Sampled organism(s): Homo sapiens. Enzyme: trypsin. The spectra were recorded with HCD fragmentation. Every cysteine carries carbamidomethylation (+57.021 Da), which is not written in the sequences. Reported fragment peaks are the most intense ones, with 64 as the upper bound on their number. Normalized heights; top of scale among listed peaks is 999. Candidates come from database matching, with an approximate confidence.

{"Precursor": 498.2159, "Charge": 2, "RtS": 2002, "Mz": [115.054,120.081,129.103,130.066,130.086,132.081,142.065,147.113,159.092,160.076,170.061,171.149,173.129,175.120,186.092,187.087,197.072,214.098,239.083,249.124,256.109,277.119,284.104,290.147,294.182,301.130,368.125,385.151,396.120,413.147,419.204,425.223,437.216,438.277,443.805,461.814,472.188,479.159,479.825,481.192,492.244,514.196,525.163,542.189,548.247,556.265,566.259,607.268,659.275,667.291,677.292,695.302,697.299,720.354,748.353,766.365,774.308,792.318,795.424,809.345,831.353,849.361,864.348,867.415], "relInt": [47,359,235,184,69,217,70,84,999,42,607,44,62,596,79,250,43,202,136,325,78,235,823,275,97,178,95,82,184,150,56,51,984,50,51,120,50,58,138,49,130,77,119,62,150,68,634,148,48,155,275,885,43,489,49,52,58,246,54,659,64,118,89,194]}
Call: WNEQ[+0.9840]FDR
ID confidence: 99%
Alternatives: none in contention
Calculated mass: 994.4145 Da | Error: +2.8 ppm | Share of listed intensity explained: 59% | Cleavages seen: 6 of 6 | Source protein: Serpin B8 (SERPINB8, P50452) | Location: 171-177 | Measured neutral mass: 994.417 Da
Peak annotations:
175.120  y1+
290.147  y2+
437.216  y3+
566.259  y4+
695.302  y5+
809.345  y6+
301.130  b2+
419.204  y3-H2O+
548.247  y4-H2O+
677.292  y5-H2O+
792.318  y6-NH3+
284.104  b2-NH3+
413.147  b3-NH3+
542.189  b4-NH3+
249.124  Q[+0.9840]F-CO internal
277.119  Q[+0.9840]F internal
120.081  imm(F)
159.092  imm(W)